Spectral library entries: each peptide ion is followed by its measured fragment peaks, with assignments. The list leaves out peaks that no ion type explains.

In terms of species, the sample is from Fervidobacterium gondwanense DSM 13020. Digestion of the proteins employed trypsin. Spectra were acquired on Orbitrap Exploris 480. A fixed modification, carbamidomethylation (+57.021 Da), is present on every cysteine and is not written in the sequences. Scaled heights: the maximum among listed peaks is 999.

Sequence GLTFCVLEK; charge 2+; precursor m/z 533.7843
120.0810 140 imm F
129.1023 186 y(1)-H2O
130.0861 140 y(1)-NH3
133.0423 89 imm C(cam)
143.1179 999 a(2)
147.1126 126 y(1)
171.1125 314 b(2)
254.1511 80 b(3)-H2O
258.1445 105 y(2)-H2O
276.1560 146 y(2)
308.1046 80 int(FC)
389.2363 174 y(3)
488.3108 113 y(4)
648.3375 437 y(5)
795.4088 180 y(6)
896.4618 275 y(7)
How sure: 99%